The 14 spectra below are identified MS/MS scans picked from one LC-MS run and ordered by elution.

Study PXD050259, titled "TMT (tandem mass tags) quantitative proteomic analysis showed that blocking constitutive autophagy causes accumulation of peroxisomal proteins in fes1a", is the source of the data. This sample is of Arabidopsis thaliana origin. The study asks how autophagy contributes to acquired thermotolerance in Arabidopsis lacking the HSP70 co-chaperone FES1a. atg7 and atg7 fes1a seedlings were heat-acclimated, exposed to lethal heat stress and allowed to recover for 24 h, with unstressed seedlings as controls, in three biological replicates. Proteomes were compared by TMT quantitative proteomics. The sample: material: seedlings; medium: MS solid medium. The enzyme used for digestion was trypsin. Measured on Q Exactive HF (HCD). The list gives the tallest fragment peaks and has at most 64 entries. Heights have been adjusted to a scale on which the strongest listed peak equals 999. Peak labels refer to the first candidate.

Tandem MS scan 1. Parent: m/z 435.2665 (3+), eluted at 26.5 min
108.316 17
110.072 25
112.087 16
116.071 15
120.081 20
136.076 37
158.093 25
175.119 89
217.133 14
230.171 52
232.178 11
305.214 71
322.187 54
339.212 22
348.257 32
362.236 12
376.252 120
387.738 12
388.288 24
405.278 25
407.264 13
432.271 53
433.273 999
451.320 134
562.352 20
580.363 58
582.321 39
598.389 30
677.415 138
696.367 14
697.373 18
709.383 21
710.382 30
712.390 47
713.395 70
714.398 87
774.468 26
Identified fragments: 451.32 (y1 +K[TMTpro]), 580.36 (y2 +E), 677.42 (y3 +P), 339.21 (y3^2+), 774.47 (y4 +P), 387.74 (y4^2+), 376.25 (b1 +[TMTpro]-A), 433.27 (b2 +G), 562.35 (y2-H2O), 348.26 (a1), 405.28 (a2), 305.21 (cleaved tag)
Interpretation: [TMTpro]-AGPPPEK[TMTpro] - 0.99
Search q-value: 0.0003

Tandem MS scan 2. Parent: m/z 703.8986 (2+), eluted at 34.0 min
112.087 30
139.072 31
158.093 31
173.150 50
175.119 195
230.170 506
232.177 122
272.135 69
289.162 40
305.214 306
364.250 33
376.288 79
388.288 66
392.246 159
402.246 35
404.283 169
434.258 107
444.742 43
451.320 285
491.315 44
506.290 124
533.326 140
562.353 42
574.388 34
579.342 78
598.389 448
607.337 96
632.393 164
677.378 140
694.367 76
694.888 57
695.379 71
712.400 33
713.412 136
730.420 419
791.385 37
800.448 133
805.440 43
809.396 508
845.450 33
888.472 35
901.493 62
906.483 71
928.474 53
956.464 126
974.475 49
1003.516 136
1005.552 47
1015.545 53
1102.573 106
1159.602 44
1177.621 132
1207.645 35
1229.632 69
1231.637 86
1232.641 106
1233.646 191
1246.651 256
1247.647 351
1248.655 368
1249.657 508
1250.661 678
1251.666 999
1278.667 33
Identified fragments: 175.12 (y1 +R), 289.16 (y2 +N), 402.25 (y3 +I), 730.42 (y6 +QTV), 845.45 (y7 +D), 1003.52 (y9 +SA), 404.28 (b1 +[TMTpro]-V), 491.32 (b2 +S), 562.35 (b3 +A), 677.38 (b4 +D), 805.44 (b5 +Q), 906.48 (b6 +T), 1005.55 (b7 +V), 158.09 (y1-NH3), 272.14 (y2-NH3), 888.47 (b6-H2O), 376.29 (a1), 694.89 (p-H2O^2+), 112.09 (Imm-R-NH3), 305.21 (cleaved tag)
Interpretation: [TMTpro]-VSADQTVINR - 0.99
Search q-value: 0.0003

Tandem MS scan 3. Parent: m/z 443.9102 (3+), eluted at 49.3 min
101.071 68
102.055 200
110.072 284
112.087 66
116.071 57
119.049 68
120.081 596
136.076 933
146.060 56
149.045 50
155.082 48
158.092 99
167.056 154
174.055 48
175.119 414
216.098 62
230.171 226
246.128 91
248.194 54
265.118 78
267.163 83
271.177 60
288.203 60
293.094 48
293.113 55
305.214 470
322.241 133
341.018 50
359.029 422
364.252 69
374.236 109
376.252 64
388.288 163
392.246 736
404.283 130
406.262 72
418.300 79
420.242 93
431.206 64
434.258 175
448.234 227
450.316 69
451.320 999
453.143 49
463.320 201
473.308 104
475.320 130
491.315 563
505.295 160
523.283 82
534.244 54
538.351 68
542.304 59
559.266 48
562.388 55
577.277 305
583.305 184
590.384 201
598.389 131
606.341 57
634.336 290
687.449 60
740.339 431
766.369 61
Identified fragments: 175.12 (y1 +R), 288.20 (y2 +L), 448.23 (y3 +C[Carbamidomethyl]), 577.28 (y4 +E), 740.34 (y5 +Y), 392.25 (b1 +[TMTpro]-S), 491.32 (b2 +V), 590.38 (b3 +V), 158.09 (y1-NH3), 271.18 (y2-NH3), 431.21 (y3-NH3), 559.27 (y4-H2O), 473.31 (b2-H2O), 364.25 (a1), 463.32 (a2), 562.39 (a3), 265.12 (internal YE-CO), 293.11 (internal YE), 453.14 (internal YEC[Carbamidomethyl]), 102.06 (Imm-E), 112.09 (Imm-R-NH3), 136.08 (Imm-Y), 305.21 (cleaved tag)
Interpretation: [TMTpro]-SVVYEC[Carbamidomethyl]LR - 0.99
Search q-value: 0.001

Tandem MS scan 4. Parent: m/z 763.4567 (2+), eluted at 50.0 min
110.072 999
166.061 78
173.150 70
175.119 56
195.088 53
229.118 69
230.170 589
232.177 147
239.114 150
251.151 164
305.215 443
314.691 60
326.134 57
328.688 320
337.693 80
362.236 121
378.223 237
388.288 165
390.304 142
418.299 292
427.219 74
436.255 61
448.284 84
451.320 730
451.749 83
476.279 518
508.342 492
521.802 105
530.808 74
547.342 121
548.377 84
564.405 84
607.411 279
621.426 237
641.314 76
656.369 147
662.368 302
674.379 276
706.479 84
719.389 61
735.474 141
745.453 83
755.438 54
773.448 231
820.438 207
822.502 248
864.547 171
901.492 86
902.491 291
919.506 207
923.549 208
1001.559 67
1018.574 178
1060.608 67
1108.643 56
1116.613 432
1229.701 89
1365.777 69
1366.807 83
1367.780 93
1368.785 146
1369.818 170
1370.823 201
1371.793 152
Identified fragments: 451.32 (y1 +K[TMTpro]), 508.34 (y2 +G), 607.41 (y3 +V), 706.48 (y4 +V), 864.55 (y6 +GT), 418.30 (b1 +[TMTpro]-L), 547.34 (b2 +E), 662.37 (b3 +D), 719.39 (b4 +G), 820.44 (b5 +T), 919.51 (b6 +V), 1018.57 (b7 +V), 901.49 (b6-H2O), 390.30 (a1), 305.22 (cleaved tag)
Interpretation: [TMTpro]-LEDGTVVGK[TMTpro] - 0.99
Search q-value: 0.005
Likely interfering peptide: [TMTpro]-GNPTVEVDIHTSNGIK[TMTpro], 3+, precursor 763.76. Ions: 476.28 (b2), 564.41 (y2), 621.43 (y3), 674.38 (b4), 735.47 (y4), 773.45 (b5), 822.50 (y5), 902.49 (b6), 923.55 (y6), 1001.56 (b7), 1060.61 (y7)

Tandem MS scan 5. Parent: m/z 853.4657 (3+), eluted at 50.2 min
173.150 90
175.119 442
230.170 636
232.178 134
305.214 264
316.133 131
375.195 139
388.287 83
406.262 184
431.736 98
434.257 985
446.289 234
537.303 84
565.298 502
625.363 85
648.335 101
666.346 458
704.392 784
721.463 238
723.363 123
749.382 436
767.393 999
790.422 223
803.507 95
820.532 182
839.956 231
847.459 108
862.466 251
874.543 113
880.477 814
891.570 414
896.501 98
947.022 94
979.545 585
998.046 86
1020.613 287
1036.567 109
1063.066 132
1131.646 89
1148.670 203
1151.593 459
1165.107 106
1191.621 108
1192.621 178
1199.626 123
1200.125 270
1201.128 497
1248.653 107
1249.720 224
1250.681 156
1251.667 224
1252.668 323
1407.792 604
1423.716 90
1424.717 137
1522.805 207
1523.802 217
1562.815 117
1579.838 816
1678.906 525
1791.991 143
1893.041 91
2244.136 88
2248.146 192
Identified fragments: 175.12 (y1 +R), 721.46 (y3 +NK[TMTpro]), 820.53 (y4 +V), 891.57 (y5 +A), 446.29 (y5^2+), 1020.61 (y6 +E), 1148.67 (y7 +Q), 1249.72 (y8 +T), 625.36 (y8^2+), 1407.79 (y10 +GT), 704.39 (y10^2+), 1522.81 (y11 +D), 1579.84 (y12 +G), 790.42 (y12^2+), 1678.91 (y13 +V), 839.96 (y13^2+), 1791.99 (y14 +I), 896.50 (y14^2+), 1893.04 (y15 +T), 947.02 (y15^2+), 1063.07 (y17^2+ +MT), 434.26 (b1 +[TMTpro]-E), 565.30 (b2 +M), 666.35 (b3 +T), 767.39 (b4 +T), 880.48 (b5 +I), 979.55 (b6 +V), 1036.57 (b7 +G), 1151.59 (b8 +D), 803.51 (y4-NH3), 874.54 (y5-NH3), 1131.65 (y7-NH3), 1562.82 (y12-NH3), 648.34 (b3-H2O), 749.38 (b4-H2O), 862.47 (b5-H2O), 406.26 (a1), 537.30 (a2), 847.46 (p-H2O^3+), 305.21 (cleaved tag), 1523.80 (y11 isotope)
Interpretation: [TMTpro]-EMTTIVGDGTTQEAVNK[TMTpro]R - 0.99
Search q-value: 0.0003

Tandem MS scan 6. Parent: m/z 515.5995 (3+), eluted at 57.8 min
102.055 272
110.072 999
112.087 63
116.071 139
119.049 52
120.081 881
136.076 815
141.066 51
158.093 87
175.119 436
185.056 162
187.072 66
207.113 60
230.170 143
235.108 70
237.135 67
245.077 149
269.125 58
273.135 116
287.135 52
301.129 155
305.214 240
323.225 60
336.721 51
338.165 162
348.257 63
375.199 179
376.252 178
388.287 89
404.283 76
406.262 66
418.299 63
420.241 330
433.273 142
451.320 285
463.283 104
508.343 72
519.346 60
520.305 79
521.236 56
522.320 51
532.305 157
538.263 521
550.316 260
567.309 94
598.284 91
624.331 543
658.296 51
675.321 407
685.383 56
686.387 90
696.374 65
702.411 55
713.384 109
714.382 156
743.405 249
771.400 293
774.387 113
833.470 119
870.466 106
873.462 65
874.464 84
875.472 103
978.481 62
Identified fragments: 175.12 (y1 +R), 375.20 (y3 +AE), 538.26 (y4 +Y), 675.32 (y5 +H), 338.17 (y5^2+), 774.39 (y6 +V), 978.48 (y8 +GF), 420.24 (b1 +[TMTpro]-D), 567.31 (b2 +F), 624.33 (b3 +G), 771.40 (b4 +F), 870.47 (b5 +V), 158.09 (y1-NH3), 287.14 (y2-NH3), 521.24 (y4-NH3), 658.30 (y5-NH3), 743.41 (a4), 207.11 (internal YA-CO), 235.11 (internal YA), 237.14 (internal VH), 273.14 (internal HY-CO), 301.13 (internal HY), 102.06 (Imm-E), 110.07 (Imm-H), 112.09 (Imm-R-NH3), 120.08 (Imm-F), 136.08 (Imm-Y), 305.21 (cleaved tag)
Interpretation: [TMTpro]-DFGFVHYAER - 0.99
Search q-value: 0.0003

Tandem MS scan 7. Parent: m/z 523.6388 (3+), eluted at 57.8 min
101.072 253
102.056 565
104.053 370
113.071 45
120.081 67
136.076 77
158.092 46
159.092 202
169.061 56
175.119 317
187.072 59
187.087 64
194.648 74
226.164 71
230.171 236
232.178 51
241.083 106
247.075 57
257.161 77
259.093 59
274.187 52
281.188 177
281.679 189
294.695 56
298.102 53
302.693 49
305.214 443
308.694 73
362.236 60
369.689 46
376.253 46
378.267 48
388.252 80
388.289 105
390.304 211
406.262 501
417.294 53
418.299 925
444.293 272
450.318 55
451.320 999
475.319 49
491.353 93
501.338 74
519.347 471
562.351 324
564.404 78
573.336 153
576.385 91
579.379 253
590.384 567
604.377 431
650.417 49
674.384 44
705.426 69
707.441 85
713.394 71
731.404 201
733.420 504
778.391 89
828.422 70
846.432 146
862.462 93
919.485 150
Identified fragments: 451.32 (y1 +K[TMTpro]), 226.16 (y1^2+), 579.38 (y2 +Q), 650.42 (y3 +A), 707.44 (y4 +G), 418.30 (b1 +[TMTpro]-L), 604.38 (b2 +W), 733.42 (b3 +E), 862.46 (b4 +E), 919.49 (b5 +G), 562.35 (y2-NH3), 281.68 (y2-NH3^2+), 390.30 (a1), 576.39 (a2), 705.43 (a3), 169.06 (internal EG-H2O), 187.07 (internal EG), 241.08 (internal EE-H2O), 259.09 (internal EE), 101.07 (Imm-Q), 102.06 (Imm-E), 159.09 (Imm-W), 305.21 (cleaved tag)
Interpretation: [TMTpro]-LWEEGAQK[TMTpro] - 0.99
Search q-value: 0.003
Organism: Arabidopsis thaliana

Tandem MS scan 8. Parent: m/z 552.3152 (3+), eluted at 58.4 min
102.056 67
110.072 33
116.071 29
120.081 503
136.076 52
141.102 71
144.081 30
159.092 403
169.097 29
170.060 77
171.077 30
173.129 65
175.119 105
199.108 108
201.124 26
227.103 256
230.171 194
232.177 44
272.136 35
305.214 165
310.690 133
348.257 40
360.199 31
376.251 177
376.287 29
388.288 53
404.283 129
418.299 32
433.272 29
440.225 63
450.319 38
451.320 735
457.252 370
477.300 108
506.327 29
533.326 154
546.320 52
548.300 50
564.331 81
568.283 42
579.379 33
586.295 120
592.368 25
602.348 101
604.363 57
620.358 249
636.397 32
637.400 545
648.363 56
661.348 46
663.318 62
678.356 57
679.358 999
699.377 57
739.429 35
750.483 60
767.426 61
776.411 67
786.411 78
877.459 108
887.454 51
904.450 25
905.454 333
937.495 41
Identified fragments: 451.32 (y1 +K[TMTpro]), 637.40 (y2 +W), 750.48 (y3 +I), 376.25 (b1 +[TMTpro]-A), 477.30 (b2 +T), 564.33 (b3 +S), 679.36 (b4 +D), 776.41 (b5 +P), 905.45 (b6 +E), 310.69 (y2-NH3^2+), 661.35 (b4-H2O), 348.26 (a1), 877.46 (a6), 199.11 (internal PE-CO), 227.10 (internal PE), 102.06 (Imm-E), 159.09 (Imm-W), 305.21 (cleaved tag)
Interpretation: [TMTpro]-ATSDPEIWK[TMTpro] - 0.99
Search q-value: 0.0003
Likely interfering peptide: [TMTpro]-VESFTSIEPANR, 3+, precursor 551.96. Ions: 175.12 (y1), 360.20 (y3), 457.25 (y4), 533.33 (b2), 586.30 (y5), 620.36 (b3), 699.38 (y6), 767.43 (b4), 786.41 (y7), 887.45 (y8)

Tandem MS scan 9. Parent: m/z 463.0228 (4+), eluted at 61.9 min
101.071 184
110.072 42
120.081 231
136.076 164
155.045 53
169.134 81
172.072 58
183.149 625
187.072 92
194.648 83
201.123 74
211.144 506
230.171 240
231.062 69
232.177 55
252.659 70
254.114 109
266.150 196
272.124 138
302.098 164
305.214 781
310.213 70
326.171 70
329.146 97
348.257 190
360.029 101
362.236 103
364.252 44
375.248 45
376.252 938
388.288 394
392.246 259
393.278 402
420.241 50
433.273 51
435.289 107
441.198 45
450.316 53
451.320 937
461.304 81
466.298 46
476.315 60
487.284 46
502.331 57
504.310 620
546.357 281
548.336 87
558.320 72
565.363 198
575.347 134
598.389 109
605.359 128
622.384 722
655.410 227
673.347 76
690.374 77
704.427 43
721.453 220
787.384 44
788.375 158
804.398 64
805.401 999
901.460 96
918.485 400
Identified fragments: 451.32 (y1 +K[TMTpro]), 565.36 (y2 +N), 622.38 (y3 +G), 721.45 (y4 +V), 466.30 (y6^2+ +PL), 376.25 (b1 +[TMTpro]-A), 504.31 (b2 +Q), 575.35 (b3 +A), 690.37 (b4 +D), 805.40 (b5 +D), 918.49 (b6 +L), 548.34 (y2-NH3), 605.36 (y3-NH3), 704.43 (y4-NH3), 487.28 (b2-NH3), 558.32 (b3-NH3), 673.35 (b4-NH3), 787.38 (b5-H2O), 788.38 (b5-NH3), 901.46 (b6-NH3), 348.26 (a1), 476.32 (a2), 172.07 (internal GN), 183.15 (internal LP-CO), 187.07 (internal AD), 211.14 (internal LP), 231.06 (internal DD), 302.10 (internal ADD), 310.21 (internal PLV), 326.17 (internal DLP), 441.20 (internal DDLP), 101.07 (Imm-Q), 305.21 (cleaved tag)
Interpretation: [TMTpro]-AQADDLPLVGNK[TMTpro] - 0.99
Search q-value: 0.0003

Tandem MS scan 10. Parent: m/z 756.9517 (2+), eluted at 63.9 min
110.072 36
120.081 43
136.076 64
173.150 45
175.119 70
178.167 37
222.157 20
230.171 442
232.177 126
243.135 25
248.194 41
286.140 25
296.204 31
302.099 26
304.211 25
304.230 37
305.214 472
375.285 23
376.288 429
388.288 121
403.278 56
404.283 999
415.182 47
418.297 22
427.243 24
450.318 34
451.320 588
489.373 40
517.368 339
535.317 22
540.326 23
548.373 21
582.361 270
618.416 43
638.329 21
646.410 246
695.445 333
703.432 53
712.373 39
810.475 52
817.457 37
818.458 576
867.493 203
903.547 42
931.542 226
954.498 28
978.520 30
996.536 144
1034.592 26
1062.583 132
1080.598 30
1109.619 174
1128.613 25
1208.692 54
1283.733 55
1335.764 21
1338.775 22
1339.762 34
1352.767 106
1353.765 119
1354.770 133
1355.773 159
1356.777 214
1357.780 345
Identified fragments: 451.32 (y1 +K[TMTpro]), 582.36 (y2 +M), 695.45 (y3 +L), 810.48 (y4 +D), 867.49 (y5 +G), 996.54 (y6 +E), 1109.62 (y7 +I), 404.28 (b1 +[TMTpro]-V), 517.37 (b2 +I), 646.41 (b3 +E), 703.43 (b4 +G), 818.46 (b5 +D), 931.54 (b6 +L), 1062.58 (b7 +M), 978.52 (y6-H2O), 376.29 (a1), 489.37 (a2), 618.42 (a3), 903.55 (a6), 1034.59 (a7), 243.14 (internal IE), 286.14 (internal GDL), 302.10 (internal EGD), 415.18 (internal IEGD), 305.21 (cleaved tag)
Interpretation: [TMTpro]-VIEGDLMK[TMTpro] - 0.95
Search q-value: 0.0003

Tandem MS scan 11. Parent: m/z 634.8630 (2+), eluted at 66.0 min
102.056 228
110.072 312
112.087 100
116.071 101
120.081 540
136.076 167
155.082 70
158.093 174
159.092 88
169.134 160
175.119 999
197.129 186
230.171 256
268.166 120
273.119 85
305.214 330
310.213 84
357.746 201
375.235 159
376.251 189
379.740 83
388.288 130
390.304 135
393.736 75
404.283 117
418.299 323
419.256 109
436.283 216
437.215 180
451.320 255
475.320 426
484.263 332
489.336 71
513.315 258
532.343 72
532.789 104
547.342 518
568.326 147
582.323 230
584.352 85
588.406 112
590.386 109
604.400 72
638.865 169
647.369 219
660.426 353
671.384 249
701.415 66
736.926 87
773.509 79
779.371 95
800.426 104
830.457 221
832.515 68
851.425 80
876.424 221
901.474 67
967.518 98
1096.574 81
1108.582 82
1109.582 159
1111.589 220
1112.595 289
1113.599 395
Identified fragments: 175.12 (y1 +R), 437.22 (y3 +FD), 851.43 (y7), 418.30 (b1 +[TMTpro]-I), 489.34 (b2 +A), 590.39 (b3 +T), 832.52 (b5 +LE), 158.09 (y1-NH3), 273.12 (y2-NH3), 390.30 (a1), 102.06 (Imm-E), 112.09 (Imm-R-NH3), 120.08 (Imm-F), 305.21 (cleaved tag)
Interpretation: [TMTpro]-IATLEFDR - 0.95
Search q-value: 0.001
Likely interfering peptide: [TMTpro]-LEILGGNTESAPVAAR, 3+, precursor 634.69. Ions: 513.32 (y5), 547.34 (b2), 584.35 (y6), 660.43 (b3), 671.38 (y7), 773.51 (b4), 800.43 (y8), 901.47 (y9)

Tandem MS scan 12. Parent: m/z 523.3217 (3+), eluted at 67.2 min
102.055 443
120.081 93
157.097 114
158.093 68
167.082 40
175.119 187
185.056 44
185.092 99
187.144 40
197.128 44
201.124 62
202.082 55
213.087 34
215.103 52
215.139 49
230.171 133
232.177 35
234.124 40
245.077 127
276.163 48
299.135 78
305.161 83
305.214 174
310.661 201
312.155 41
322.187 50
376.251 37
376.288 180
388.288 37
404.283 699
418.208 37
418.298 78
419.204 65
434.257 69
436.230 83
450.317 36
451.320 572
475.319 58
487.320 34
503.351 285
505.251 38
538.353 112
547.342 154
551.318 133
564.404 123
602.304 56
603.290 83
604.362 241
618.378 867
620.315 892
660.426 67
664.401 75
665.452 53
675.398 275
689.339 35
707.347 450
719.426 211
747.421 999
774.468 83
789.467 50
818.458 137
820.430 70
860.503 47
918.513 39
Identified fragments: 451.32 (y1 +K[TMTpro]), 564.40 (y2 +L), 665.45 (y3 +T), 475.32 (b2 +[TMTpro]-GL), 604.36 (b3 +E), 675.40 (b4 +A), 774.47 (b5 +V), 102.06 (Imm-E), 305.21 (cleaved tag)
Interpretation: [TMTpro]-GLEAVETLK[TMTpro] - 0.90
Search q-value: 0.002
Likely interfering peptide: [TMTpro]-VVDELSPSNFR, 3+, precursor 522.95. Ions: 175.12 (y1), 322.19 (y2), 436.23 (y3), 503.35 (b2), 618.38 (b3), 620.32 (y5), 707.35 (y6), 747.42 (b4), 820.43 (y7), 860.50 (b5)

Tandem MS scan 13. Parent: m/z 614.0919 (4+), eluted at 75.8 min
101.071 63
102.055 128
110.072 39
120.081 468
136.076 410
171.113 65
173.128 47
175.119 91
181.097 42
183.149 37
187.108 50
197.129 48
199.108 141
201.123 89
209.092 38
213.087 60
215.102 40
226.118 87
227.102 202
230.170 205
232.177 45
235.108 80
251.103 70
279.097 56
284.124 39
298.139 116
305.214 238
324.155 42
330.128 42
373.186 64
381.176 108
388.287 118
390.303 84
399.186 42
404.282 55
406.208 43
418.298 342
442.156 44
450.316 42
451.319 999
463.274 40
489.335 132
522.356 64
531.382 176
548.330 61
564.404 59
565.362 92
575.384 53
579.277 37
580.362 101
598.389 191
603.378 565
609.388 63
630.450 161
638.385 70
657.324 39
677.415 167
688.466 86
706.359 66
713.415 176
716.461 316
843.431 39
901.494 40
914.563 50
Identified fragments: 451.32 (y1 +K[TMTpro]), 598.39 (y2 +F), 713.42 (y3 +D), 418.30 (b1 +[TMTpro]-L), 489.34 (b2 +A), 603.38 (b3 +N), 716.46 (b4 +I), 914.56 (b6 +PT), 390.30 (a1), 575.38 (a3), 688.47 (a4), 171.11 (internal PT-CO), 173.13 (internal TV-CO), 181.10 (internal PT-H2O), 187.11 (internal VD-CO), 199.11 (internal PT), 201.12 (internal TV), 209.09 (internal PE-H2O), 215.10 (internal VD), 227.10 (internal PE), 298.14 (internal PEA), 330.13 (internal VDD), 399.19 (internal TPEA), 102.06 (Imm-E), 120.08 (Imm-F), 305.21 (cleaved tag)
Interpretation: [TMTpro]-LANIPTPEATVDDVDFK[TMTpro] - 0.99
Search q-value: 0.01

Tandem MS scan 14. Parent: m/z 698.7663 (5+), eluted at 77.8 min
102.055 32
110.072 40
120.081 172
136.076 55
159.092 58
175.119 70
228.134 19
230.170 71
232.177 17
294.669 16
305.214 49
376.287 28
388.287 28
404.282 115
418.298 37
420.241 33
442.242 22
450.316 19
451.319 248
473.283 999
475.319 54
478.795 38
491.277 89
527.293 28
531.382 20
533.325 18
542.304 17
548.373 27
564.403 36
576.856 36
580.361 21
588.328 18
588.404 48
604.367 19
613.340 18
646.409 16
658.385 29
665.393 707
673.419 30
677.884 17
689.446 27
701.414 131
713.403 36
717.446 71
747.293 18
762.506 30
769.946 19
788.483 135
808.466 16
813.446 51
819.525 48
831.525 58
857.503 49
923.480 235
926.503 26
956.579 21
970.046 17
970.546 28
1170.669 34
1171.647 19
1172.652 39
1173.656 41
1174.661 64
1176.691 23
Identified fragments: 451.32 (y1 +K[TMTpro]), 564.40 (y2 +L), 762.51 (y4 +PT), 819.53 (y5 +G), 956.58 (y6 +H), 478.80 (y6^2+), 576.86 (y8^2+ +PV), 677.88 (y10^2+ +SD), 713.40 (y11^2+ +A), 769.95 (y12^2+ +I), 420.24 (b1 +[TMTpro]-D), 491.28 (b2 +A), 588.33 (b3 +P), 701.41 (b4 +L), 673.42 (a4), 102.06 (Imm-E), 110.07 (Imm-H), 120.08 (Imm-F), 159.09 (Imm-W), 305.21 (cleaved tag)
Interpretation: [TMTpro]-DAPLPSWSSSDVEEFIASDPVHGPTLK[TMTpro] - 0.99
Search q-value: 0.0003